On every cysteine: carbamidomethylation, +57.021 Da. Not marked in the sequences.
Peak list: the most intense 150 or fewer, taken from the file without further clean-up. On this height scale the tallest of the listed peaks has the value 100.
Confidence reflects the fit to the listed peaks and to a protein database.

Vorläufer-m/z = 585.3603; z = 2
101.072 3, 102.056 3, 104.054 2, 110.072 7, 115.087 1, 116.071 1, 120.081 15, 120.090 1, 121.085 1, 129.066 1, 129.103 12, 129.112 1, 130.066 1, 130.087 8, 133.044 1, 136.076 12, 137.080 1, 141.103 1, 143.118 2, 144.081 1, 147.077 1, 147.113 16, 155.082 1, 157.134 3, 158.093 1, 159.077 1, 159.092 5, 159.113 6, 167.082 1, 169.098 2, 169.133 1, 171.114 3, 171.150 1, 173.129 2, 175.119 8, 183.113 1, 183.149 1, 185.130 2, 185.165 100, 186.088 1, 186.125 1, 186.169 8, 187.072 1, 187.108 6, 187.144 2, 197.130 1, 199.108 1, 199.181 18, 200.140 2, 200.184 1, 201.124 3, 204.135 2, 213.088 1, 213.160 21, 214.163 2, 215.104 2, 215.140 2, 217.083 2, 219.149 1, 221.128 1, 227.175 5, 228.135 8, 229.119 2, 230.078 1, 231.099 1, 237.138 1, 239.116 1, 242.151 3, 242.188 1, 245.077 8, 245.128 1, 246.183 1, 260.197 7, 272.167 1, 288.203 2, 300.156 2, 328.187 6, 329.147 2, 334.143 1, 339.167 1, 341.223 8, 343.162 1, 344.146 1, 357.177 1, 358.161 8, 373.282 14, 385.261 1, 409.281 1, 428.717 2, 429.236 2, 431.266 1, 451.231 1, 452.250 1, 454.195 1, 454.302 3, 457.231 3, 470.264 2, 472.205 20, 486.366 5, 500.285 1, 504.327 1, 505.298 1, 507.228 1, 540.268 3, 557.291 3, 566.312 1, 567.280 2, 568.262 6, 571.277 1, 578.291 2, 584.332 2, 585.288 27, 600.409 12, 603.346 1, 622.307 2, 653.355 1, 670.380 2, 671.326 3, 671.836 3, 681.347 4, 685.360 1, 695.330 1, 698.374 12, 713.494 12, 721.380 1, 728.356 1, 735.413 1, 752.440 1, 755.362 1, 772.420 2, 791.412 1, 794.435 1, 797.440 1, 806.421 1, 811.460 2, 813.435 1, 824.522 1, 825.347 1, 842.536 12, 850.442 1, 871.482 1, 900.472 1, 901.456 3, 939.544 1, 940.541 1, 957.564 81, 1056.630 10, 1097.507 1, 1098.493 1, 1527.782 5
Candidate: LVDEINILLK
Conf.: 99%
PTMs: none
Molecular formula: C54H96N12O16
Theoretical neutral mass: 1168.7067 Da
Intensity explained: 65%
Backbone bonds with an ion: 9 of 9
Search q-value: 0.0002
Observed mass: 1168.706 Da
Fragment assignments: imm. E at 102.056, y1-H2O at 129.103, y1-NH3 at 130.087, y1 at 147.113, a2 at 185.165, a2 isotope at 186.169, VD-CO internal at 187.108, IL-CO internal at 199.181, IN-CO internal at 200.140, IL-CO internal isotope at 200.184, b2 at 213.160, b2 isotope at 214.163, VD internal at 215.104, DE-CO internal at 217.083, IL internal at 227.175, IN internal at 228.135, y2-H2O at 242.188, DE internal at 245.077, y2 at 260.197, b3 at 328.187, EIN-H2O internal at 339.167, VDE internal at 344.146, EIN internal at 357.177, DEI internal at 358.161, y3 at 373.282, a4 at 429.236, INIL internal at 454.302, b4 at 457.231, EINI internal at 470.264, DEIN internal at 472.205, y4 at 486.366, y5 at 600.409, y6 at 713.494, b7 at 797.440, y7-H2O at 824.522, y7 at 842.536, y8-NH3 at 940.541, y8 at 957.564, y9 at 1056.630

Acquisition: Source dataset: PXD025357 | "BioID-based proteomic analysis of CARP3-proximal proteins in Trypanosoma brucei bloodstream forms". Material from Trypanosoma brucei was analysed. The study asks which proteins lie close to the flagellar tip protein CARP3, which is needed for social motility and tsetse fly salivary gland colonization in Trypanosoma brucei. Conditions of this sample: material: cells; time: bloodstream form. For digestion, trypsin was used. The instrument was Q Exactive. Peaks come from MaxQuant's processed lists, in which most multiply charged fragments are given as 1+.